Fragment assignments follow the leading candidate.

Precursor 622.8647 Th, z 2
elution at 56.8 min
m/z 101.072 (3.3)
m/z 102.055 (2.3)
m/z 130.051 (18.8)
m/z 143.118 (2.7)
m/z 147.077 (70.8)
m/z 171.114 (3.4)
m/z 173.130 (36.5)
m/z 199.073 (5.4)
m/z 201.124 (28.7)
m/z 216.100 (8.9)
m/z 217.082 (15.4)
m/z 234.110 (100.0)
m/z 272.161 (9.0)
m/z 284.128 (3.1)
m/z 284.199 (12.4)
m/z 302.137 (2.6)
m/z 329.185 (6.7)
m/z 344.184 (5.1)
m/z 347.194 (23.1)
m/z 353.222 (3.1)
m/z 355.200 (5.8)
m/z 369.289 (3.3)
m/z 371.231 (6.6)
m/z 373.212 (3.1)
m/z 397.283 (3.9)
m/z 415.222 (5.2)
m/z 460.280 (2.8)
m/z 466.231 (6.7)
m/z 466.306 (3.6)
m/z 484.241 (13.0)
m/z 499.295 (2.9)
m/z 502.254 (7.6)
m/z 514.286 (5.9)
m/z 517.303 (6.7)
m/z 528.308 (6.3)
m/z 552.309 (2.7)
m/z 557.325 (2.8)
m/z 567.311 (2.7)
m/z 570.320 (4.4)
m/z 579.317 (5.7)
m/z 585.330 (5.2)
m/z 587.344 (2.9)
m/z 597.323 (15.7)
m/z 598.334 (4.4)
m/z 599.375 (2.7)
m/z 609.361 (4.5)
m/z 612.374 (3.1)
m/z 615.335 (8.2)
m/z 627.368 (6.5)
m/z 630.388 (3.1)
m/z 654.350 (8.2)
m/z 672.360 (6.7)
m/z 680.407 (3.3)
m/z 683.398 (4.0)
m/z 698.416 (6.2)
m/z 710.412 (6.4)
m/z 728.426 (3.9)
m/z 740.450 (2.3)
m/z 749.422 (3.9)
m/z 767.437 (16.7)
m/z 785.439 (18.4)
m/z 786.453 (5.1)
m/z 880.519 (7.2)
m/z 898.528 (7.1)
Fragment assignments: 147.077 y1+ +Q, 234.110 y2+ +S, 347.194 y3+ +L, 460.280 y4+ +I, 517.303 y5+ +G, 630.388 y6+ +L, 201.124 b2+ +SL, 272.161 b3+ +A, 373.212 b4+ +T, 502.254 b5+ +E, 615.335 b6+ +L, 728.426 b7+ +L, 785.439 b8+ +G, 898.528 b9+ +I, 130.051 y1-NH3+, 216.100 y2-H2O+, 217.082 y2-NH3+, 329.185 y3-H2O+, 499.295 y5-H2O+, 612.374 y6-H2O+, 355.200 b4-H2O+, 484.241 b5-H2O+, 597.323 b6-H2O+, 710.412 b7-H2O+, 767.437 b8-H2O+, 880.519 b9-H2O+, 173.130 a2+, 587.344 a6+, 143.118 internal LG-CO, 171.114 internal LG, 284.199 internal LLG, 302.137 internal ATE, 344.184 internal TEL, 371.231 internal GILS, 397.283 internal LLGI, 415.222 internal LATE, 101.072 Imm-Q, 102.055 Imm-E
First choice: SLATELLGILSQ
Est. probability: 99%
Molecular formula: C55H97N13O19; Explained intensity: 81%; Bonds covered: 10 of 11; From protein: ParA family protein (C3Y92_19945, A0A4P6HVL2); Measured neutral mass: 1243.715 Da; Stretches of unproven order: S1-L2

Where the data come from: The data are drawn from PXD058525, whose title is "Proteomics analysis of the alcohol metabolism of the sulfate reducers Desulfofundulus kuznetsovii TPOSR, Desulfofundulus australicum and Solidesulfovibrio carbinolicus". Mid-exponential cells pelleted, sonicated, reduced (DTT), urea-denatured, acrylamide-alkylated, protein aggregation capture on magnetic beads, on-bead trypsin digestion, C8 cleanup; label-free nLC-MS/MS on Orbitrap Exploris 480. Experimental condition: material: cells; genotype: wild type; treatment: electron donor: methanol; dose: 20 mM; medium: sulfate basal medium with cobalt and vitamin B12; time: mid-exponential phase. The peptides come from proteins digested with trypsin. Setup: Orbitrap Exploris 480, HCD.